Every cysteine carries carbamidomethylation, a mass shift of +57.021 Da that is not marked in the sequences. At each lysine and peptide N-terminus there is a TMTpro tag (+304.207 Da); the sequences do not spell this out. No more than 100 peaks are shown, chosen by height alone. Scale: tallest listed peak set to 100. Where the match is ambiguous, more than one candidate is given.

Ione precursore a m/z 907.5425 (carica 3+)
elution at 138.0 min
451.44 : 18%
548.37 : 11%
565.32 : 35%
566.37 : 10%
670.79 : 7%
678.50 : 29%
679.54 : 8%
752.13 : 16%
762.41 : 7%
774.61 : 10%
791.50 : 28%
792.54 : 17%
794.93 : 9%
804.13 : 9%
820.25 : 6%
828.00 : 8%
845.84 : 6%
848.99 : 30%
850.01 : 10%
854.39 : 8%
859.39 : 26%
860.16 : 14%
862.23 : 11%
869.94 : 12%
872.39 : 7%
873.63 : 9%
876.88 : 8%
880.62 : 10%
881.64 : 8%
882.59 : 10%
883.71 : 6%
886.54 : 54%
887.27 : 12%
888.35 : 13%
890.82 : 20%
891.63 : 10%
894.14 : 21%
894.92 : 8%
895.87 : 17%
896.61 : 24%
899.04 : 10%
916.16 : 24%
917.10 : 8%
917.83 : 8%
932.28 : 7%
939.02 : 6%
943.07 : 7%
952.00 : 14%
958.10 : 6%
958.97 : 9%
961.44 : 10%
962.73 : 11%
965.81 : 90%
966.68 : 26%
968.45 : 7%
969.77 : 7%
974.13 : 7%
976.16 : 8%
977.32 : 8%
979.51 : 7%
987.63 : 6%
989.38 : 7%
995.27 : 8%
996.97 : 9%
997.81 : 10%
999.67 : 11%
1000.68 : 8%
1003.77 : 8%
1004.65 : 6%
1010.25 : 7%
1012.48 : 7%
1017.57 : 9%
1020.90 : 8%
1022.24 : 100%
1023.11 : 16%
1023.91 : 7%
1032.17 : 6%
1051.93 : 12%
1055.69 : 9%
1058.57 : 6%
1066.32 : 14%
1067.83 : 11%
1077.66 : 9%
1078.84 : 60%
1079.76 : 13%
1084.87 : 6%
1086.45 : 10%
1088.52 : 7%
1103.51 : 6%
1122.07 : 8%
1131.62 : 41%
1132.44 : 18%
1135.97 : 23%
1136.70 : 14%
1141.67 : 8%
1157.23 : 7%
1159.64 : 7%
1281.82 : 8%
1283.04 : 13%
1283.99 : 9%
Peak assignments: 451.44 = y1+ | 565.32 = y2+ | 678.50 = y3+ | 791.50 = y4+ | 1003.77 = y6+ | 1131.62 = y7+ | 774.61 = y11++ | 752.13 = b7++ | 859.39 = b9++ | 916.16 = b10++ | 965.81 = b11++ | 1022.24 = b12++ | 1078.84 = b13++ | 1135.97 = b14++ | 548.37 = y2-NH3+ | 873.63 = y5-NH3+ | 882.59 = b2-H2O+ | 679.54 = y3+ isotope | 792.54 = y4+ isotope | 883.71 = b2-H2O+ isotope | 1004.65 = y6+ isotope | 1132.44 = y7+ isotope
Best candidate: KYCILTDSQLVLLNK, very strong, 99%
Formula: C105[13C]21H213N23[15N]6O33S
Precursor mass error: -2.6 ppm
Backbone bonds with an ion: 9 of 14
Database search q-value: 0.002
Protein's organism: Homo sapiens
Neutral mass: 2719.606 Da

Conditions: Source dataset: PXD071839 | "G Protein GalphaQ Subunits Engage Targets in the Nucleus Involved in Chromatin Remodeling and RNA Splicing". The sample was obtained from Homo sapiens. Proximity labeling screen to identify signaling partners of the G protein alpha subunit Galphaq in HEK293A cells using TurboID fused to wild-type or constitutively active (Q209L) Galphaq, with a plasma membrane-targeted TurboID-CaaX as a non-specific control, each in triplicate. Biotinylated proteins were captured by streptavidin and quantified by TMT10plex multiplexed LC-MS/MS. Sample details: strain: HEK293A; material: cells; extract: streptavidin pulldown of biotinylated proteins; multiplexed conditions: Galphaq(Q209L)-TurboID, Galphaq(wild type)-TurboID, TurboID-CaaX control. The digestion used trypsin. The measurements used Orbitrap Fusion as the mass spectrometer and CID for fragmentation. The fragment scans are low resolution (about ±0.5 m/z).